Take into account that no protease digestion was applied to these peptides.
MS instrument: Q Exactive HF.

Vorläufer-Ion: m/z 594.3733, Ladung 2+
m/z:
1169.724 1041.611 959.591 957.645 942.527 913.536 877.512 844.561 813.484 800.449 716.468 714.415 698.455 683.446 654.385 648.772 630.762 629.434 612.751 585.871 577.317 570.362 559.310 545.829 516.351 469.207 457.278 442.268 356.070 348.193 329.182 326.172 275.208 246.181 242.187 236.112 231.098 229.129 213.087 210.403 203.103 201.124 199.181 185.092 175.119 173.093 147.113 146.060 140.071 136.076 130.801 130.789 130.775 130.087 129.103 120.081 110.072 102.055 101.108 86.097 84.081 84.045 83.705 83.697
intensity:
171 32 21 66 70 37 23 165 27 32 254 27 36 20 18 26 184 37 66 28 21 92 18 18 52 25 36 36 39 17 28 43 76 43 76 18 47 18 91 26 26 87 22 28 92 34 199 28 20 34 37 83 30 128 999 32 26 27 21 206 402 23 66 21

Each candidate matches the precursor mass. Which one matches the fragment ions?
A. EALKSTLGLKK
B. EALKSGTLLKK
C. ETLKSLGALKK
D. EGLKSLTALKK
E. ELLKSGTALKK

Answer: C, ETLKSLGALKK.

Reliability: firm, 99%
Identified fragments: {"84.045": "imm. E-H2O", "84.081": "imm. K-NH3", "86.097": "imm. L/I", "101.108": "imm. K", "102.055": "a1", "129.103": "y1-H2O", "130.087": "y1-NH3", "147.113": "y1", "203.103": "a2", "213.087": "b2-H2O", "231.098": "b2", "275.208": "y2", "326.172": "b3-H2O", "329.182": "int(SLGA)", "516.351": "y5", "559.310": "b5", "629.434": "y6", "654.385": "b6-H2O", "698.455": "y7-H2O", "716.468": "y7", "800.449": "b8", "844.561": "y8", "913.536": "b9", "957.645": "y9"}